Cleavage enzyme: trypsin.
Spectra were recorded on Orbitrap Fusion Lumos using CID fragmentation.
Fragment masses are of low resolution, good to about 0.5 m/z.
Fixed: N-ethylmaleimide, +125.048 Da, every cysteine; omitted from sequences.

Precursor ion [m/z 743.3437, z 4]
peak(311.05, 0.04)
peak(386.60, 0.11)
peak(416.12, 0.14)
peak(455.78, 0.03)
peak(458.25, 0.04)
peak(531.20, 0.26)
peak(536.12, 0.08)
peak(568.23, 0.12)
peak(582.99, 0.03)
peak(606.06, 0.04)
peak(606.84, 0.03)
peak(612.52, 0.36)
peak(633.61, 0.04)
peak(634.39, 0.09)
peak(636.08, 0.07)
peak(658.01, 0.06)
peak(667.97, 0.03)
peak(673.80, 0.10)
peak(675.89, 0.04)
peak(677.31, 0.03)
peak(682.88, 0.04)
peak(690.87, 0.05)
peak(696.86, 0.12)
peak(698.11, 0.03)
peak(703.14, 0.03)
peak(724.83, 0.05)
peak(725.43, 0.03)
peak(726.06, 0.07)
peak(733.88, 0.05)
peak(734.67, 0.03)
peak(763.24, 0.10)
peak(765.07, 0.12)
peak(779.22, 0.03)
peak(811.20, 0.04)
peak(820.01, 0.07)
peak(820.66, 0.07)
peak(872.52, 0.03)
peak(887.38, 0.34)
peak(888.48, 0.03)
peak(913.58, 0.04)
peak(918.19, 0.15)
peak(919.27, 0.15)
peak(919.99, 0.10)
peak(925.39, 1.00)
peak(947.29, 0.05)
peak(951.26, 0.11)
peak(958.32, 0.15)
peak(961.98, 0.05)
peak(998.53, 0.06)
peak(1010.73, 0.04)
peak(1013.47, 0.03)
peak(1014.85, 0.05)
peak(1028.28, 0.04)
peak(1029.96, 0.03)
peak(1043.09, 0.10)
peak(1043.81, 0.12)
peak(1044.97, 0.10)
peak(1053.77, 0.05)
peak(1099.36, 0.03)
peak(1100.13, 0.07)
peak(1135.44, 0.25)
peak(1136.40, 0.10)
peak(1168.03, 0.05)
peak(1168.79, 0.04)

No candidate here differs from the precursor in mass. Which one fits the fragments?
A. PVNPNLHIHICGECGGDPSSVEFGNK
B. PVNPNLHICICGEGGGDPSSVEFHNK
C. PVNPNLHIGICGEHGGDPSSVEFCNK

C

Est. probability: 99%
Assigned peaks: 925.39 y24+++ or b9-NH3, 612.52 b17+++, 887.38 y23+++, 1135.44 y9, 918.19 b17++, 765.07 y5, 1043.81 y18++, 386.60 b7++, 951.26 y7, 1136.40 y9 isotope, 636.08 y4, 1014.85 y17++, 1168.03 b22++, 311.05 b3